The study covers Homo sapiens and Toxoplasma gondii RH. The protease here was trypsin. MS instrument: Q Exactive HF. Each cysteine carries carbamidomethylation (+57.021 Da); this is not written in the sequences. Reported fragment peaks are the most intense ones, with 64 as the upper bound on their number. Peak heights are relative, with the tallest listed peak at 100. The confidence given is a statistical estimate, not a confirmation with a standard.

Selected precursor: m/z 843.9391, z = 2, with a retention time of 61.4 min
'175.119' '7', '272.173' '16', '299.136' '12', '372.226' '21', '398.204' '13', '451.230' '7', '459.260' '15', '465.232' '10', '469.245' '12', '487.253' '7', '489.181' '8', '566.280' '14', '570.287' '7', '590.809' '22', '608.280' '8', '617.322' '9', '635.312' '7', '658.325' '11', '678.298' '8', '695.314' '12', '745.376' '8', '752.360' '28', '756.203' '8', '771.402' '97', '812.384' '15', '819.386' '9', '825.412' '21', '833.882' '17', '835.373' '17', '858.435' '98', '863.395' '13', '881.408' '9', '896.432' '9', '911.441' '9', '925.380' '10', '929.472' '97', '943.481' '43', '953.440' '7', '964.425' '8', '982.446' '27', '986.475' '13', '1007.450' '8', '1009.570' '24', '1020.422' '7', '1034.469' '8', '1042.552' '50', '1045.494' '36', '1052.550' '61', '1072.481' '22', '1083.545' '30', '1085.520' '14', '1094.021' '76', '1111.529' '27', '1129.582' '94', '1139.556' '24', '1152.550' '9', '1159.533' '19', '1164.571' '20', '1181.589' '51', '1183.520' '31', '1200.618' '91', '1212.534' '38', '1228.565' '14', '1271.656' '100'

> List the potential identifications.
SAASVAASLASPSQSPQK (near certain, 99%)

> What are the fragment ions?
[(299.136, "b(4)-H2O"), (372.226, "y(3)"), (398.204, "b(5)-H2O"), (459.260, "y(4)"), (465.232, "y(9)(2+)"), (469.245, "b(6)-H2O"), (487.253, "b(6)"), (570.287, "y(5)-NH3"), (771.402, "y(7)"), (858.435, "y(8)"), (911.441, "y(9)-H2O"), (929.472, "y(9)"), (1042.552, "y(10)"), (1129.582, "y(11)"), (1200.618, "y(12)"), (1271.656, "y(13)")]